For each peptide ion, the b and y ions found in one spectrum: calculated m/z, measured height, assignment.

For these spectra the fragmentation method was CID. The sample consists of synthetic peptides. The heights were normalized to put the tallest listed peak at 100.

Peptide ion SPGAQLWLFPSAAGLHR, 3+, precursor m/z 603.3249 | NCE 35
175.119,2 y1;185.092,3 b2;242.114,4 b3;277.164,2 y5++
312.178,6 y2;313.151,7 b4;356.198,2 y7++;404.725,100 y8++
425.262,5 y3;441.209,5 b5;478.259,31 y9++;482.283,27 y4
534.801,15 y10++;553.320,22 y5;554.293,17 b6;624.358,14 y6
684.383,20 y12++;711.390,18 y7;740.373,16 b7;748.412,19 y13++
783.931,7 y14++;808.442,81 y8;812.441,32 y15++;817.428,8 b16++
853.457,54 b8;955.511,7 y9;1000.525,43 b9;1068.595,1 y10

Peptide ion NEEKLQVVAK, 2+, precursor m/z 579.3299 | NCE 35
218.150,31 y2;244.093,31 b2;317.218,24 y3;373.135,38 b3
393.266,3 y7++;416.287,24 y4;421.224,3 b7++;457.787,52 y8++
501.230,7 b4;506.277,7 b9++;522.308,14 y9++;544.345,45 y5
614.314,17 b5;657.429,100 y6;742.373,10 b6;785.524,66 y7
841.441,21 b7;914.567,69 y8;940.510,38 b8;1011.547,34 b9

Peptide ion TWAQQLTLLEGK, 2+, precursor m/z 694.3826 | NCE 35
204.134,5 y2;288.134,38 b2;333.177,12 y3;359.171,9 b3
446.261,19 y4;487.230,6 b4;515.301,2 y9++;550.819,8 y10++
559.345,15 y5;615.289,9 b5;643.859,11 y11++;660.393,35 y6
728.373,10 b6;773.477,26 y7;829.420,5 b7;901.535,33 y8
942.504,7 b8;1029.594,32 y9;1055.588,11 b9;1100.631,100 y10
1184.631,12 b10;1241.652,2 b11